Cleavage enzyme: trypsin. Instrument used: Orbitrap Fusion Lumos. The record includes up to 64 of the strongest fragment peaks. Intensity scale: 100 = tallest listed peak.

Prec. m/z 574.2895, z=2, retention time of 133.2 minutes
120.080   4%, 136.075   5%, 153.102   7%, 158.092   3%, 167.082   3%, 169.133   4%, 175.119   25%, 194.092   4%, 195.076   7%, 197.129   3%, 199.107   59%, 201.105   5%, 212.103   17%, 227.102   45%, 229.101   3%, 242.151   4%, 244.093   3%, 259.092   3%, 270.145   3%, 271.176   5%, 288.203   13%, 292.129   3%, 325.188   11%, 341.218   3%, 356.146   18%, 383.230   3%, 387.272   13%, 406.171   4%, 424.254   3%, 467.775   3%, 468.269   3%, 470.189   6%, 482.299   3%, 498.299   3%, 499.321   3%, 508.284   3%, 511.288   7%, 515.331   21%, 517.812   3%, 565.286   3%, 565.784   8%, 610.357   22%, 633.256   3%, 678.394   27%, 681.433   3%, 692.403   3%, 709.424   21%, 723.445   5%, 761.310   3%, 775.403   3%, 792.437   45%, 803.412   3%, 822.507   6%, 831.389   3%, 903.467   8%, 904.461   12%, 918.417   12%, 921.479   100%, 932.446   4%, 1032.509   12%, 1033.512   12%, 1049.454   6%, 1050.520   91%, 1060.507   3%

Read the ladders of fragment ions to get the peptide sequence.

The uncharged mass of the precursor at m/z 574.2895 (2+) is 1146.564 Da.

The y ladder begins at 19.018 (water plus a proton) and is read from the C-terminus:
y1 175.119: +156.101 = R
y2 288.203: +113.084 = L/I
y3 387.272: +99.069 = V
y4 515.331: +128.059 = Q
y5 678.394: +163.063 = Y
y6 792.437: +114.043 = N
y7 921.479: +129.042 = E
y8 1050.520: +129.041 = E
From the final y ion to the full peptide (MH+): 97.05 = P

In the b series, reading runs from the N-terminus and begins at a proton (1.007):
b2 227.102: +226.095 = a mass that would fit E + P
b3 356.146: +129.044 = E
b4 470.189: +114.043 = N
b5 633.256: +163.067 = Y
b6 761.310: +128.054 = Q
What is left from the last b ion to MH+ less water: 368.25 = a gap, not read here

The peptide that matches is PEENYQVLR, with a calculated mass of 1146.567 Da. The masses do not tell L from I, so that choice is not read from the ladders.

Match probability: 0.99
Fragment ions:
- 921.479: y(7)
- 1050.520: y(8)
- 199.107: a(2)
- 227.102: b(2)
- 792.437: y(6)
- 678.394: y(5)
- 175.119: y(1)
- 515.331: y(4)
- 356.146: b(3)
- 288.203: y(2)
- 387.272: y(3)
- 1033.512: y(8)-H2O isotope
- 904.461: y(7)-NH3
- 1032.509: y(8)-H2O
- 903.467: y(7)-H2O
- 565.784: parent-NH3 2+
- 470.189: b(4)
- 136.075: immonium Y
- 271.176: y(2)-NH3
- 406.171: internal NYQ
- 292.129: internal YQ
- 565.286: parent-H2O 2+
- 775.403: y(6)-NH3
- 633.256: b(5)
- 158.092: y(1)-NH3
- 761.310: b(6)
- 341.218: internal QVL
- 259.092: internal EE
- 498.299: y(4)-NH3
- 244.093: internal EN